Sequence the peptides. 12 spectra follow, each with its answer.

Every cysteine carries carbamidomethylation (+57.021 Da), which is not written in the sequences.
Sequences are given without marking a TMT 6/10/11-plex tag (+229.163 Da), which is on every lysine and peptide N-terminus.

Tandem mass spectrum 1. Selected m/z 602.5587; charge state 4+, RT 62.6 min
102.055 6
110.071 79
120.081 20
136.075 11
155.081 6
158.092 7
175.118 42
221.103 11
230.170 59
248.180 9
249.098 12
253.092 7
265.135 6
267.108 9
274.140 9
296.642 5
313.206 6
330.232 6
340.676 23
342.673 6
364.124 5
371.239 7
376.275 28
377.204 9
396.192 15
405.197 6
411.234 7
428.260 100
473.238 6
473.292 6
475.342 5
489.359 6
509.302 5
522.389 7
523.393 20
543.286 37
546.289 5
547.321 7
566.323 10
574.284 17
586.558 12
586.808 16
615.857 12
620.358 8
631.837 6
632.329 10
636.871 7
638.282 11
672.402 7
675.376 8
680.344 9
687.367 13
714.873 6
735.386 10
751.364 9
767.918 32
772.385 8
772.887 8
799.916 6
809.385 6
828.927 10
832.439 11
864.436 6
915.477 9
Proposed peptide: M[+15.9949]CTLIDKFDEHDGPVR, 99%
Bond coverage: 11 of 15
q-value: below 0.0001
Taxon: Mus musculus
Annotation:
ion	m/z
y(4)	428.26
imm. H	110.07
whole tag	230.17
y(1)	175.12
y(5)	543.29
y(6)++	340.68
imm. F	120.08
b(3)-CH4SO	574.28
parent-CH4SO++++ isotope	586.81
y(7)-H2O++	396.19
b(4)-CH4SO	687.37
parent-CH4SO++++	586.56
internal EH-H2O	249.10
b(3)	638.28
y(12)++	828.93
internal DKFD	735.39
b(1)	377.20
y(6)	680.34
b(6)-CH4SO	915.48
b(4)	751.36
internal EH	267.11
y(11)++ isotope	772.89
y(11)++	772.39
internal DKF	620.36
y(4)-NH3	411.23
internal HD	253.09
y(1)-NH3	158.09
y(3)	371.24
y(7)++	405.20
b(2)-CH4SO	473.24
y(7)	809.39
internal DK	473.29
y(10)++	714.87
internal GP	155.08
b(9)++	799.92
imm. E	102.06

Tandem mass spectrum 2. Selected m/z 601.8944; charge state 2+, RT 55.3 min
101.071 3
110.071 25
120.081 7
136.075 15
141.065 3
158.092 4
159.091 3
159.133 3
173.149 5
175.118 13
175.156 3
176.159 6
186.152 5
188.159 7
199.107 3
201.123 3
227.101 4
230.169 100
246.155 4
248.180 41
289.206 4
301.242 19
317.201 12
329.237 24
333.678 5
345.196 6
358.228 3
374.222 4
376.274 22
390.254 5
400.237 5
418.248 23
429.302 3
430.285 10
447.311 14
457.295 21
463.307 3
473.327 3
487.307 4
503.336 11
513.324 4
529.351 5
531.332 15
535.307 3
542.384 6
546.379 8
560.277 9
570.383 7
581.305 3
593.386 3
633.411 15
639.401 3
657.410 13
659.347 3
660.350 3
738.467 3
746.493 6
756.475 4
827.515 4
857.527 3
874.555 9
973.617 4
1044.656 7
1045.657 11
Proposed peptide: VQLSVAK, 99%
Bond coverage: 6 of 6
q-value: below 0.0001
Taxon: Mus musculus
Annotation:
ion	m/z
whole tag	230.17
b(1)	329.24
y(1)	376.27
b(2)	457.30
a(1)	301.24
y(4)	633.41
y(2)	447.31
b(4)	657.41
y(2)-NH3	430.29
y(6)	874.56
y(3)	546.38
b(3)	570.38
y(5)	746.49
a(3)	542.38
y(3)-NH3	529.35
b(5)	756.48
b(6)	827.52
a(2)	429.30
imm. Q	101.07
b(5)-H2O	738.47
y(6)-NH3	857.53
parent-NH3++	593.39
b(4)-H2O	639.40

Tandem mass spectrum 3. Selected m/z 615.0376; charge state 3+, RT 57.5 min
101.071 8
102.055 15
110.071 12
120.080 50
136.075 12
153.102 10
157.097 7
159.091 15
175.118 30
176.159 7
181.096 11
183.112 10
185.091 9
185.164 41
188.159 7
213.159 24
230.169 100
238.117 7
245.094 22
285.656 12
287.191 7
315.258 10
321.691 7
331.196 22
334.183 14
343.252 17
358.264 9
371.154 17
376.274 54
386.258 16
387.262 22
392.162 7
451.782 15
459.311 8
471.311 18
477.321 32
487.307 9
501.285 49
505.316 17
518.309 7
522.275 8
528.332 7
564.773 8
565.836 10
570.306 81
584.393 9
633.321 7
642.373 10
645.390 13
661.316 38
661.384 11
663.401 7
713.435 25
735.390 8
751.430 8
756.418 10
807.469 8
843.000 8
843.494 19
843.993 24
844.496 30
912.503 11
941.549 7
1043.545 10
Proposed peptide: LQLEVEEQLKR, 90%
Bond coverage: 7 of 10
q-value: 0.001
Taxon: Mus musculus
Annotation:
ion	m/z
whole tag	230.17
y(1)	175.12
b(4)	713.44
y(4)++	387.26
b(2)	471.31
b(1)	343.25
imm. E	102.06
y(5)++	451.78
a(1)	315.26
y(7)++	565.84
b(3)	584.39
imm. Q	101.07
b(6)	941.55

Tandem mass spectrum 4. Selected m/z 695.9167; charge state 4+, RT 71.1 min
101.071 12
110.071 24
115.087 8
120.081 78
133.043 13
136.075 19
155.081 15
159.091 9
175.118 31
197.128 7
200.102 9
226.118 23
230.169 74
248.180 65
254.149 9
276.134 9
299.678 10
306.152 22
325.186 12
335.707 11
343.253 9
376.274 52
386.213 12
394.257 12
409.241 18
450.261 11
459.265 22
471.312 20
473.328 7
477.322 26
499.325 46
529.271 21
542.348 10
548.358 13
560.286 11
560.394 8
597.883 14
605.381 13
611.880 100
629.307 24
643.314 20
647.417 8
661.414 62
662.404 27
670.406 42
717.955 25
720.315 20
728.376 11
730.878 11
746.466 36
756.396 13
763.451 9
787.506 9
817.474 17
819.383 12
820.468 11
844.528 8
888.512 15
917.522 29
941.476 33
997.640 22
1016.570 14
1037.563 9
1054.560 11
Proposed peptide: KAEPLPQVLGLTASPGTGGATK, 99%
Bond coverage: 14 of 21
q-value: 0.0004
Taxon: Mus musculus
Annotation:
ion	m/z
b(7)++	611.88
whole tag	230.17
b(8)++	661.41
y(1)	376.27
b(5)++	499.33
b(10)++	746.47
y(8)	917.52
y(5)	662.40
y(2)	477.32
b(9)++	717.96
b(5)	997.64
y(8)++	459.27
y(3)	548.36
y(4)	605.38
b(3)++	394.26
imm. Q	101.07
internal PQV	325.19
y(7)	820.47
y(8)-H2O++	450.26
b(3)	787.51
y(6)	763.45
b(12)-H2O++	844.53

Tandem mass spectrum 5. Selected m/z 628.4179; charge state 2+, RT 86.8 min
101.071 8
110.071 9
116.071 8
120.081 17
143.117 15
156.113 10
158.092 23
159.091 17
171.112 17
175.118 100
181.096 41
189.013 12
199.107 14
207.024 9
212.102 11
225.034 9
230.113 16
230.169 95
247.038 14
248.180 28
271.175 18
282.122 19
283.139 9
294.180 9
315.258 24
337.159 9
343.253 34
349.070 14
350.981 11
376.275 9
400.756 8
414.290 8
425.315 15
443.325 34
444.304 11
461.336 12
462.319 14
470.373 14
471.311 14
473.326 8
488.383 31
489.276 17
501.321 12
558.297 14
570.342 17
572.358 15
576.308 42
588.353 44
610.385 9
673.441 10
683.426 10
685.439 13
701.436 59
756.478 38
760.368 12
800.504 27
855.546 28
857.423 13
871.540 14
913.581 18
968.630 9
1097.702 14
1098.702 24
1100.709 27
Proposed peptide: LQTLAVLLR, 99%
Bond coverage: 8 of 8
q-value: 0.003
Annotation:
ion	m/z
y(1)	175.12
whole tag	230.17
b(5)	756.48
b(1)	343.25
b(6)	855.55
a(1)	315.26
y(1)-NH3	158.09
y(8)	913.58
y(2)-NH3	271.18
b(3)	572.36
b(2)	471.31
b(4)	685.44
b(7)	968.63
imm. Q	101.07

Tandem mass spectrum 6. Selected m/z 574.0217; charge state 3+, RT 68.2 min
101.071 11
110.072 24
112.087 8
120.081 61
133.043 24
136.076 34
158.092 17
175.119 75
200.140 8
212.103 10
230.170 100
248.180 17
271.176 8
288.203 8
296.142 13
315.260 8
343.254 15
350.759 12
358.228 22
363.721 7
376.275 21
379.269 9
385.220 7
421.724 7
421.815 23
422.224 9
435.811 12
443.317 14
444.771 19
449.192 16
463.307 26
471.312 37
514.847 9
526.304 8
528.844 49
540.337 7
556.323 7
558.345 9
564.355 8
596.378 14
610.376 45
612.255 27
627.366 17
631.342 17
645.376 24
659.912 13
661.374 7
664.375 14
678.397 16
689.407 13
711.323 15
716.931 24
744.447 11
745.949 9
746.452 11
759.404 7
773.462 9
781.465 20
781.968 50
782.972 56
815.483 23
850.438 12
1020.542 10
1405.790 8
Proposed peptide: LKGIGEYVNIR, 99%
Bond coverage: 9 of 10
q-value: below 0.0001
Annotation:
ion	m/z
whole tag	230.17
y(1)	175.12
b(6)++	528.84
b(7)++	610.38
imm. Y	136.08
b(9)++	716.93
y(1)-NH3	158.09
b(1)	343.25
y(5)	664.38
y(10)++	689.41
b(8)++	659.91
y(7)	850.44
b(4)++	435.81
b(2)++	350.76
y(9)	1020.54
b(3)++	379.27
a(1)	315.26
imm. R-NH3	112.09
y(2)-NH3	271.18
y(2)	288.20
y(3)-NH3	385.22

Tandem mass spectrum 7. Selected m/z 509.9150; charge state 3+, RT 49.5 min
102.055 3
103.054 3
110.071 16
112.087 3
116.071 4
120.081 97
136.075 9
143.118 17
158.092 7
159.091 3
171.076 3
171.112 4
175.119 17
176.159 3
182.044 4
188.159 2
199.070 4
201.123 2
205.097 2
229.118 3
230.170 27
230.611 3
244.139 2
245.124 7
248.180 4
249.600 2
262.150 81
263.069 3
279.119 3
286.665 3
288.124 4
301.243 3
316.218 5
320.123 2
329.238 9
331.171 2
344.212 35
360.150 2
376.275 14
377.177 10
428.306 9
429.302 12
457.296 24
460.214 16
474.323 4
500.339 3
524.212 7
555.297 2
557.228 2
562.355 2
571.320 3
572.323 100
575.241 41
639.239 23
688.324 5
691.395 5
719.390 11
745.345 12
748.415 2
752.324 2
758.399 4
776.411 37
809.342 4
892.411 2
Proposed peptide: NLDFGIDM[+15.9949]DSR, 99%
Bond coverage: 10 of 10
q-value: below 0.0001
Taxon: Mus musculus
Annotation:
ion	m/z
b(3)	572.32
imm. F	120.08
y(2)	262.15
y(5)-CH4SO	575.24
b(5)	776.41
b(1)	344.21
whole tag	230.17
b(2)	457.30
y(5)	639.24
y(1)	175.12
internal GI-CO	143.12
y(4)-CH4SO	460.21
a(2)	429.30
y(7)-CH4SO	745.35
b(4)	719.39
y(3)	377.18
y(2)-NH3	245.12
y(1)-NH3	158.09
y(4)	524.21
a(4)	691.40
y(6)-CH4SO	688.32
a(1)	316.22
y(5)-CH4SO++	288.12
b(5)-H2O	758.40
y(7)	809.34
internal GI	171.11
internal LD	229.12
internal DM[+15.9949]	263.07
imm. R-NH3	112.09
y(3)-NH3	360.15
y(5)++	320.12
a(5)	748.42
y(6)	752.32
y(2)-H2O	244.14
internal FG	205.10
b(3)-NH3	555.30
y(8)-CH4SO	892.41
internal LD-CO	201.12

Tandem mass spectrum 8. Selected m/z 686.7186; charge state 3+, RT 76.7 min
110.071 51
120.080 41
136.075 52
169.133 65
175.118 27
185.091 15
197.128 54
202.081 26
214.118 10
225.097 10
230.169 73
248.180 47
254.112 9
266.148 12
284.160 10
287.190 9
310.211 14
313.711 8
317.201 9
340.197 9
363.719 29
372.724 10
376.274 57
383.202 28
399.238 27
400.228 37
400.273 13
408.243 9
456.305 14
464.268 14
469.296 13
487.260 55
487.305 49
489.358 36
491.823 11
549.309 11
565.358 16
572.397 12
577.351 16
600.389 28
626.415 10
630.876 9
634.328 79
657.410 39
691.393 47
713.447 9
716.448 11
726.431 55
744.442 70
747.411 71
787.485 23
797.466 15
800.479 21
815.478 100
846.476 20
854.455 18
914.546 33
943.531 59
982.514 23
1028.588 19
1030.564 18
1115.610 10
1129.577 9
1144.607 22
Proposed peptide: GLSLGSAVNSPVLFSPAGR, 99%
Bond coverage: 16 of 18
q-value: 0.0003
Taxon: Mus musculus
Annotation:
ion	m/z
b(7)	815.48
y(6)	634.33
whole tag	230.17
y(7)	747.41
b(6)	744.44
internal PV-CO	169.13
y(9)	943.53
y(5)	487.26
b(6)-H2O	726.43
internal PV	197.13
b(3)	487.31
imm. F	120.08
b(5)	657.41
y(4)	400.23
b(8)	914.55
b(4)	600.39
y(4)-NH3	383.20
y(1)	175.12
internal NS	202.08
a(7)	787.49
y(11)	1144.61
y(8)	846.48
b(9)	1028.59
y(10)	1030.56
b(7)-H2O	797.47
internal SP	185.09
internal PVL	310.21
b(3)-H2O	469.30
b(2)	400.27
a(4)	572.40
internal SPV-H2O	266.15
a(6)	716.45
internal VN	214.12
internal SPV	284.16
b(10)	1115.61
b(1)	287.19

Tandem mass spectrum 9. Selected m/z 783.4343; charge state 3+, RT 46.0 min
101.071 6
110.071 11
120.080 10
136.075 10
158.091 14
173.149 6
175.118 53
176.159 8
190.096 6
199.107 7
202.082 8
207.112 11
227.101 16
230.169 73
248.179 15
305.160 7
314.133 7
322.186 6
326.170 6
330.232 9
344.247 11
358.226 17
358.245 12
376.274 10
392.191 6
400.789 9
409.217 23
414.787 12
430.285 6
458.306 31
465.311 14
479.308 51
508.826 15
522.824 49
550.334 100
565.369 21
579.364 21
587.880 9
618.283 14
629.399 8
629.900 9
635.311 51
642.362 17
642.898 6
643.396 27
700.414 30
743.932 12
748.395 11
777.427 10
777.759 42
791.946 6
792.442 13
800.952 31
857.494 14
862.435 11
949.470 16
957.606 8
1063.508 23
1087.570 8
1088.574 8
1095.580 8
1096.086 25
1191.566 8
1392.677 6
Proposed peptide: QKLESLQNSNLPESFR, 99%
Bond coverage: 14 of 15
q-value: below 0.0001
Taxon: Mus musculus
Annotation:
ion	m/z
whole tag	230.17
y(1)	175.12
y(5)	635.31
b(4)++	479.31
b(5)++	522.82
parent-NH3+++	777.76
b(10)++	800.95
b(8)++	700.41
b(7)++	643.40
y(9)	1063.51
y(3)	409.22
b(6)++	579.36
b(1)	358.23
y(8)	949.47
internal PE	227.10
y(1)-NH3	158.09
b(11)++	857.49
y(5)-NH3	618.28
b(10)-NH3++	792.44
b(9)++	743.93
b(2)++	358.25
b(3)++	414.79
y(7)	862.44
y(6)	748.40
imm. F	120.08
parent-H2O+++	777.43
a(1)	330.23
b(4)	957.61
y(10)	1191.57
internal NS	202.08
y(2)-NH3	305.16
internal PE-CO	199.11
internal PES	314.13
imm. Q	101.07
b(10)-H2O++	791.95
y(3)-NH3	392.19
y(2)	322.19

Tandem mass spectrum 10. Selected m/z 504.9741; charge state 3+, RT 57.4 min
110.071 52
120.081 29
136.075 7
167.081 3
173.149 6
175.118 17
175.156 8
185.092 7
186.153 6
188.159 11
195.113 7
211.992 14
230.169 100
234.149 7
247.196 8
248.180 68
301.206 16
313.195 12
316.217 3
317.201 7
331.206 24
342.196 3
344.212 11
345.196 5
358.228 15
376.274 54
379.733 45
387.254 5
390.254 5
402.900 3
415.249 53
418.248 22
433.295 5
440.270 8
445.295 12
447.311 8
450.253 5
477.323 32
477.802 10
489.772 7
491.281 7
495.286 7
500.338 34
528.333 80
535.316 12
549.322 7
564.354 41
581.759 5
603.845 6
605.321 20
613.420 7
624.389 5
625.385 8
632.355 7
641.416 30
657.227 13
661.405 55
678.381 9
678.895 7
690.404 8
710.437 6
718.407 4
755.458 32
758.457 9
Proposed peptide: ANLLNPPSTK, 99%
Bond coverage: 9 of 9
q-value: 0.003
Taxon: Mus musculus
Annotation:
ion	m/z
whole tag	230.17
b(3)	528.33
y(4)	661.41
y(1)	376.27
b(2)	415.25
y(5)++	379.73
y(3)	564.35
a(3)	500.34
y(2)	477.32
b(5)	755.46
b(4)	641.42
y(4)++	331.21
b(1)	301.21
y(5)	758.46
a(4)	613.42
internal PP	195.11
internal PS	185.09
a(2)	387.25
b(4)-NH3	624.39
internal PS-H2O	167.08

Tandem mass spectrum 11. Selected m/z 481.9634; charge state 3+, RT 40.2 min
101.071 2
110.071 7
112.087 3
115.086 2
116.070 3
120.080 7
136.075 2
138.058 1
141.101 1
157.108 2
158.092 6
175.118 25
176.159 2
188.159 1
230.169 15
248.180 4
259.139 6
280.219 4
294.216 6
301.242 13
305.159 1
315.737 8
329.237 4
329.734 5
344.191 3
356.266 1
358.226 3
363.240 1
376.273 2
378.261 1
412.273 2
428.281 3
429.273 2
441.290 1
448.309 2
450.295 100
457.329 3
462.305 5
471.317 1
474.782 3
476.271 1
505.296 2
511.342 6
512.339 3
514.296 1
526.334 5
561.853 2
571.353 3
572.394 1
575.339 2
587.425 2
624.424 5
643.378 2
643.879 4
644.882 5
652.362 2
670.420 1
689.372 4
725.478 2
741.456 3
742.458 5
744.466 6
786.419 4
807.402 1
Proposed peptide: KAPPAQAFR, 99%
Bond coverage: 7 of 8
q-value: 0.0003
Taxon: Mus musculus
Annotation:
ion	m/z
y(1)	175.12
whole tag	230.17
imm. F	120.08
y(1)-NH3	158.09
b(1)++	294.22
b(2)++	329.73
b(5)++	462.31
b(6)++	526.33
y(7)	786.42
y(6)	689.37
imm. R-NH3	112.09
b(7)++	561.85
b(1)	587.43
imm. Q	101.07
y(1)-H2O	157.11
b(3)++	378.26
y(2)-NH3	305.16

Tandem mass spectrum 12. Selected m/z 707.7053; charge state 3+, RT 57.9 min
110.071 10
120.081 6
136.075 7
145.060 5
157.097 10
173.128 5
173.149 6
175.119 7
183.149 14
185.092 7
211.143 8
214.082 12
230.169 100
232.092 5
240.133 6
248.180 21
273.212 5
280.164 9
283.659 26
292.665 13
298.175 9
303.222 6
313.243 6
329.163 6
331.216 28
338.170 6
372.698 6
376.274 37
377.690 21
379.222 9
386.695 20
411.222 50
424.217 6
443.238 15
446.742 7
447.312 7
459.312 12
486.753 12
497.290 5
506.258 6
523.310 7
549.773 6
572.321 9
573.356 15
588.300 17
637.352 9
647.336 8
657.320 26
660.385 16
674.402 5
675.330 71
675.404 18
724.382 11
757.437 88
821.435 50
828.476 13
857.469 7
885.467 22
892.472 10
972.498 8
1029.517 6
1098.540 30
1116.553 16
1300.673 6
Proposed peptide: TPCSPLSGSLAPSNM[+15.9949]K, 99%
Bond coverage: 13 of 15
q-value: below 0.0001
Taxon: Mus musculus
Annotation:
ion	m/z
whole tag	230.17
y(5)-CH4SO	757.44
b(4)	675.33
y(5)++	411.22
y(5)	821.44
y(1)	376.27
b(9)-H2O	1098.54
b(1)	331.22
b(4)-H2O	657.32
b(6)	885.47
b(3)	588.30
y(4)-CH4SO	660.39
b(9)	1116.55
y(3)-CH4SO	573.36
internal PL-CO	183.15
y(6)-CH4SO	828.48
internal SGS-H2O	214.08
y(2)-CH4SO	459.31
y(4)	724.38
internal SP-CO	157.10
y(6)	892.47
internal SPL-H2O	280.16
y(5)-CH4SO++	379.22
y(3)	637.35
internal SPL	298.18
a(4)	647.34
internal PL	211.14
b(7)	972.50
internal SP	185.09
y(6)++	446.74
a(6)	857.47
y(2)	523.31
b(11)	1300.67
b(8)	1029.52
a(1)	303.22
internal SGS	232.09
internal SG	145.06

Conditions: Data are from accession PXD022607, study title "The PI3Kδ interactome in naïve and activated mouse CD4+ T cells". This sample is of Mus musculus origin. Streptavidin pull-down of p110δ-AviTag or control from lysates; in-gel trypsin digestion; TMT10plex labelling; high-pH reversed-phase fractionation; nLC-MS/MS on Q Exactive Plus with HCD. Experimental condition: material: CD4+ T cell blasts; extract: streptavidin affinity purification; mixed: p110δ-AviTag vs control pull-down, unstimulated vs TCR-stimulated. The enzyme used for digestion was trypsin. Tandem mass spectra were obtained on Q Exactive Plus by means of HCD fragmentation.